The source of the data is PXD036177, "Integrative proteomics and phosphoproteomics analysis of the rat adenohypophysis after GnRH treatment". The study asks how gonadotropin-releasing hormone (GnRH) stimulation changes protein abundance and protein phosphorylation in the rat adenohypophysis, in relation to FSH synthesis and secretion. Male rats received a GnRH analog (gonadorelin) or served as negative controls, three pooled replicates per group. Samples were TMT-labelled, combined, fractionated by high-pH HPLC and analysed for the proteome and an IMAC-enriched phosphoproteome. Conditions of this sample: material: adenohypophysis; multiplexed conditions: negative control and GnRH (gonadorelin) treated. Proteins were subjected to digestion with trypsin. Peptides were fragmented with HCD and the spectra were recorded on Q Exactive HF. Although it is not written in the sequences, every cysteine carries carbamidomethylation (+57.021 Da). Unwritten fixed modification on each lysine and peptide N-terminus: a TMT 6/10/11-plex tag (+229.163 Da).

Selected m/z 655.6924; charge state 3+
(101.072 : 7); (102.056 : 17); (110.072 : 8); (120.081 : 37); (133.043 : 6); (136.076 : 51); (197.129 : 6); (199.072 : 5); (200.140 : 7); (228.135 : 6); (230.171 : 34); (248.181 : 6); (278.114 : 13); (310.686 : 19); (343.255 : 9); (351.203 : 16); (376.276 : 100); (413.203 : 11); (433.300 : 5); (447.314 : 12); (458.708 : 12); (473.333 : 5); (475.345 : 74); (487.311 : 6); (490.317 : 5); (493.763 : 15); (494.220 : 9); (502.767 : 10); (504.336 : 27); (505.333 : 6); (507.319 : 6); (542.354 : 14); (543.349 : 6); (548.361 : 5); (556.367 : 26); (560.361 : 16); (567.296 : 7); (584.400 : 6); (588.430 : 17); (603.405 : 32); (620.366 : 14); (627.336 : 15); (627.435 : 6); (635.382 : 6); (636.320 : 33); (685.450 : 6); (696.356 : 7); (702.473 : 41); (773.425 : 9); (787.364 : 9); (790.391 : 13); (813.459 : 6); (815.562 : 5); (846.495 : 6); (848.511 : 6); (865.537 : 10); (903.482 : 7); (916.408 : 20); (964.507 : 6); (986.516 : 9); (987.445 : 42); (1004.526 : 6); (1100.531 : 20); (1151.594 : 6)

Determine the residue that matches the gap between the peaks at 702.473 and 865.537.
The gap is 163.064, which matches tyrosine (Y), residue mass 163.063.

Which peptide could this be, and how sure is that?
YYACEALYNIVK (0.99)

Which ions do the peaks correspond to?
[(102.056, "imm(E)"), (133.043, "imm(C(cam))"), (136.076, "imm(Y)"), (200.140, "NI-CO internal"), (228.135, "NI internal"), (230.171, "tag ion"), (278.114, "YN internal"), (376.276, "y1"), (475.345, "y2"), (588.430, "y3"), (627.336, "b3"), (685.450, "y4-NH3"), (702.473, "y4"), (787.364, "b4"), (848.511, "y5-NH3"), (865.537, "y5"), (916.408, "b5"), (987.445, "b6"), (1100.531, "b7")]
Another precursor seems to contribute: DYQPGITFIVVQK, charge 3, m/z 656.05; its peaks: y2 504.336, y3 603.405, b3 636.320, b5 790.391, y5 815.562, b6 903.482, b7 1004.526, b8 1151.594